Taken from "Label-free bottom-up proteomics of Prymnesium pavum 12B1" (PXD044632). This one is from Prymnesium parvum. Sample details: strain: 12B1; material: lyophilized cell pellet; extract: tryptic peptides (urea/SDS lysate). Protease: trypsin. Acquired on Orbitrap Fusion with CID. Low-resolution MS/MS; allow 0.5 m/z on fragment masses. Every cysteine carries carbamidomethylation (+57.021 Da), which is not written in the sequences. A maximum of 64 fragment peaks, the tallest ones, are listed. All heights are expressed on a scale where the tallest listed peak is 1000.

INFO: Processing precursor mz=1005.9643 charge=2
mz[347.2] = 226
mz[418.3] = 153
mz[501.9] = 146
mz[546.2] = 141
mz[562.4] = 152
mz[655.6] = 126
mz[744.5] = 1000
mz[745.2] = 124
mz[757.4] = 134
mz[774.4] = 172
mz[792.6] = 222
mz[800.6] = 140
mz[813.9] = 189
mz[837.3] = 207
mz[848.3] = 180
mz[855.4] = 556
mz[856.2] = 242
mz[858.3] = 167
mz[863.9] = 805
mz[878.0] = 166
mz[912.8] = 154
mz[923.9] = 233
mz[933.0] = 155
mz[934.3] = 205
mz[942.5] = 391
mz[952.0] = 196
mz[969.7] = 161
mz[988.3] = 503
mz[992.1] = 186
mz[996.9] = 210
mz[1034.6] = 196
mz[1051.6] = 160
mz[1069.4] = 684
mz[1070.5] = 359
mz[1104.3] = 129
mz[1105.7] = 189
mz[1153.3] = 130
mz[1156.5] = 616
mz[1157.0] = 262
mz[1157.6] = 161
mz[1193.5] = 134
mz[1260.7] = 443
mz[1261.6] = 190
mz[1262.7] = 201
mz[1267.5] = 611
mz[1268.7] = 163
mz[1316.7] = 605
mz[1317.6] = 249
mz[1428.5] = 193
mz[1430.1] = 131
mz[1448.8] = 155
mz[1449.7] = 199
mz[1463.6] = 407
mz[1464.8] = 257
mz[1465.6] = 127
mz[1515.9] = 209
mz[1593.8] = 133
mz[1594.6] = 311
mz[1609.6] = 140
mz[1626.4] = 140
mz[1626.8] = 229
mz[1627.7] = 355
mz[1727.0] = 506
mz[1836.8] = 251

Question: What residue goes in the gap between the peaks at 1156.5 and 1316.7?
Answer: The gap is 160.2, which matches cysteine (C) with carbamidomethylation, residue mass 160.0.

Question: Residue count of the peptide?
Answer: A total of 19 residues.

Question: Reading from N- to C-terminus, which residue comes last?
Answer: That is arginine (R).

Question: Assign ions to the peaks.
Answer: 347.2 -> y3, 418.3 -> y4, 546.2 -> y6, 744.5 -> y8, 858.3 -> y9, 1069.4 -> y11, 1156.5 -> y12, 1316.7 -> y13, 1463.6 -> y14, 1626.8 -> y15, 813.9 -> y15++, 863.9 -> y16++, 855.4 -> b7, 942.5 -> b8, 1267.5 -> b11, 1593.8 -> b15, 1836.8 -> b18, 1051.6 -> y11-H2O, 837.3 -> b7-H2O, 996.9 -> precursor-H2O++, 856.2 -> b7 13C, 1070.5 -> y11 13C, 1317.6 -> y13 13C, 1464.8 -> y14 13C

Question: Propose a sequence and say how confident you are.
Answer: ADVVYFCSPNNPTGAAATR
Estimated probability: 0.99

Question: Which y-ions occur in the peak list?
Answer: y3, y4, y6, y8, y9, y11, y12, y13, y14, y15 and y16.